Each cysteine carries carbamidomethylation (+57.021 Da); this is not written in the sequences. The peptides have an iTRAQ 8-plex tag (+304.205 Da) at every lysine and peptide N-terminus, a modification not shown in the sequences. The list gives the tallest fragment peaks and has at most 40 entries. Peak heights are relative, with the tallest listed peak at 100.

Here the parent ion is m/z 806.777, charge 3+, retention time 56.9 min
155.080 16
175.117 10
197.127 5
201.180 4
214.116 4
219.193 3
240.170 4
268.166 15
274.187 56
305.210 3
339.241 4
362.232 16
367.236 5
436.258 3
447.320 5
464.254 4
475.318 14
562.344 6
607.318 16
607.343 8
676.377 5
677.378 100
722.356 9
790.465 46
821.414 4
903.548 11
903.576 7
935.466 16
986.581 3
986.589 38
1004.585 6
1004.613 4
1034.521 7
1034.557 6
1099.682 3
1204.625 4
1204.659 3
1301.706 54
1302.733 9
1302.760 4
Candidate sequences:
* GISDIITIPGLVNVDFADVR [confident, 99%]
PTMs: only the fixed ones; Molecular formula: C102[13C]7H180N27[15N]O33; Theoretical neutral mass: 2417.3473 Da; Intensity explained: 79%; Stretches of unproven order: G10-L11, F16-D18
Fragment assignments:
155.080 16 int(PG)
175.117 10 y1
197.127 5 ?
201.180 4 ?
214.116 4 int(VN)
219.193 3 ?
240.170 4 ?
268.166 15 int(IPG)
274.187 56 y2
305.210 3 cleaved tag
339.241 4 ?
362.232 16 b1
367.236 5 int(PGLV)
436.258 3 ?
447.320 5 a2
464.254 4 ?
475.318 14 b2
562.344 6 b3
607.318 16 y5
607.343 8 ?
676.377 5 ?
677.378 100 b4
722.356 9 y6
790.465 46 b5
821.414 4 y7
903.548 11 b6
903.576 7 ?
935.466 16 y8
986.581 3 b7-H2O
986.589 38 ?
1004.585 6 b7
1004.613 4 ?
1034.521 7 y9
1034.557 6 ?
1099.682 3 b8-H2O
1204.625 4 y11
1204.659 3 ?
1301.706 54 y12
1302.733 9 ?
1302.760 4 ?

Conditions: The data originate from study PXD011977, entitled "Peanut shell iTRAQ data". The sample originates from Arachis hypogaea. Proteomic identification and quantitation of peanut shells under different treatment conditions. Samples were iTRAQ-labelled, pooled into two multiplexed sets, and each set was separated into high-pH reversed-phase fractions analysed by LC-MS/MS. Sample conditions: run type: fraction series; material: shell; extract: high-pH reversed-phase peptide fraction; itraq channels: mixed treatment conditions. Digested with trypsin. Source instrument: TripleTOF 5600.